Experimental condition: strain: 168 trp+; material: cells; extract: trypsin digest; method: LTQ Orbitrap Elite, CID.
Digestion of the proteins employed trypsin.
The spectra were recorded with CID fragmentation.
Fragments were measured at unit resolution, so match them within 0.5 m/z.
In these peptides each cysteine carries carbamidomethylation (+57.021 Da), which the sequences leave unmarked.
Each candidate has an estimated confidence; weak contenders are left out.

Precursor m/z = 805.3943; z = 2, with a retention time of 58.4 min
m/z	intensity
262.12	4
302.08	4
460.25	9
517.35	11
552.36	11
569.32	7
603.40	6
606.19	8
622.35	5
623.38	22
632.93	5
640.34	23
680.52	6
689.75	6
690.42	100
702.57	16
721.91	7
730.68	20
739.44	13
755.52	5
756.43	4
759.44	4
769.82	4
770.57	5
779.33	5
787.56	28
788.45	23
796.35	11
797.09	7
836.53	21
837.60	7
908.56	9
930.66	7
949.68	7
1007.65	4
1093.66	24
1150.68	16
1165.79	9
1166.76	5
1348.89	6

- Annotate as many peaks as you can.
  262.12 = y2 +EN, 460.25 = y4 +PT, 517.35 = y5 +G, 680.52 = y6 +Y, 908.56 = y8 +NN, 1007.65 = y9 +V, 603.40 = b5, 702.57 = b6 +V, 930.66 = b8 +NN, 1093.66 = b9 +Y, 1150.68 = b10 +G, 1348.89 = b12 +PT, 739.44 = b13²⁺ +E, 796.35 = parent-H2O²⁺

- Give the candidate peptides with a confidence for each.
  KPYTLVNNYGPTEN
Reliability: firm

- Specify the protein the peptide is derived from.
  Surfactin synthase subunit 1 (srfAA, P27206), residues 2820 to 2833 (shared; other genes: 1).